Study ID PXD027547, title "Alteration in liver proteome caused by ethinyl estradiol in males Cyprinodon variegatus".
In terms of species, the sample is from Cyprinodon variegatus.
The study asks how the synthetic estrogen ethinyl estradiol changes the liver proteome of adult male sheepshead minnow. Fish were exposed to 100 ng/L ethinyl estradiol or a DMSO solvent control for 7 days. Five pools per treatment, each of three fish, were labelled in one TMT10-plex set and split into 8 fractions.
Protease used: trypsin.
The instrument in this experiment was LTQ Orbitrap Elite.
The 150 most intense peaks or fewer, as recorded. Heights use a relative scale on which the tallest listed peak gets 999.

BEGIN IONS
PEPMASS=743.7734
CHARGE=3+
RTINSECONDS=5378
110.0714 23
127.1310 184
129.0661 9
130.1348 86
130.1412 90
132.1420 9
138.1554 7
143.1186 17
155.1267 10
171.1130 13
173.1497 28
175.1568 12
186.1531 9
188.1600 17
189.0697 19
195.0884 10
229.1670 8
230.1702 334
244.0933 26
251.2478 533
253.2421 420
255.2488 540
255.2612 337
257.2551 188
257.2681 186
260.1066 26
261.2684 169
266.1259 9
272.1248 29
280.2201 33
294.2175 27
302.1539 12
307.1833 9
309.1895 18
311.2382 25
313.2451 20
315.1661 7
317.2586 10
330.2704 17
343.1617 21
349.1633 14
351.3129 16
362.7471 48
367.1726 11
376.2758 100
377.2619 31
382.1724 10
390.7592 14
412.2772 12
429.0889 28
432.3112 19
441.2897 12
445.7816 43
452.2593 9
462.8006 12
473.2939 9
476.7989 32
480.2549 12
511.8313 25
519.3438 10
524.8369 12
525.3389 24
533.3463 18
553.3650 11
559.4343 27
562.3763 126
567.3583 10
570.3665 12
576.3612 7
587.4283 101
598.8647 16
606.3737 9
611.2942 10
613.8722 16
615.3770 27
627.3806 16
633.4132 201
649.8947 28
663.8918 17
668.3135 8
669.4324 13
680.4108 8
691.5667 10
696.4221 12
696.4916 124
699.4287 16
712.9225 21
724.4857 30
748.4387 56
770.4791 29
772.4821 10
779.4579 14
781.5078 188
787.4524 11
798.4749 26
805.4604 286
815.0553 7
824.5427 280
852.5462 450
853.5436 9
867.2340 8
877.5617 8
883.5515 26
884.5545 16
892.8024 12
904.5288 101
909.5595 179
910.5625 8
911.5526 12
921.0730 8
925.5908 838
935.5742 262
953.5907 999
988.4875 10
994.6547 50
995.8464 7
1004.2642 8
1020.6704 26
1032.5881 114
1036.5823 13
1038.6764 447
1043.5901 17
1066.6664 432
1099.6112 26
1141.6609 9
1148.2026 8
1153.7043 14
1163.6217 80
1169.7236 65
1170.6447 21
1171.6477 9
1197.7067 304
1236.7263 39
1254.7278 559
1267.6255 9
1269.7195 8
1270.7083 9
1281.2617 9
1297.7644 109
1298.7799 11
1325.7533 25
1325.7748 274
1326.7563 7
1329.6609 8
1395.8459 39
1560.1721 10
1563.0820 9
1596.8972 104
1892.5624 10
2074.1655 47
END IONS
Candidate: (tmt)-K(tmt)HGATIMGAVGDAVSK(tmt)
Match confidence: high
PTMs: a TMT 6/10/11-plex tag on the N-terminus, a TMT 6/10/11-plex tag on K1 and a TMT 6/10/11-plex tag on K16
Calculated mass: 2228.2920 Da
Mass error: +2.9 ppm
Explained intensity: 63%
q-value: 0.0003
Residues whose order the peaks leave open: V14-S15
Fragment assignments: Imm-H = 110.07, reporter = 127.13, int(GA) = 129.07, reporter = 130.13, reporter = 130.14, int(AV-CO) = 143.12, int(AV) = 171.11, int(MG) = 189.07, int(HG) = 195.09, tag ion = 230.17, int(GDA) = 244.09, int(MGA) = 260.11, int(HGA) = 266.13, int(VGD) = 272.12, b1²⁺ = 294.22, int(IMG) = 302.15, int(AVGD) = 343.16, b2²⁺ = 362.75, int(HGAT) = 367.17, y1 = 376.28, b6-H2O²⁺ = 524.84, a1 = 559.43, y3 = 562.38, b1 = 587.43, y4 = 633.41, a2 = 696.49, b10²⁺ = 712.92, b2 = 724.49, y5 = 748.44, b3 = 781.51, y6-H2O = 787.45, y6 = 805.46, b4 = 852.55, b4 M+1 = 853.54, y7 = 904.53, a5 = 925.59, b5-H2O = 935.57, b5 = 953.59, y9 = 1032.59, a6 = 1038.68, b6 = 1066.67, y10 = 1163.62, a7 = 1169.72, b7 = 1197.71, b8-H2O = 1236.73, b8 = 1254.73, b9 = 1325.77, b12 = 1596.90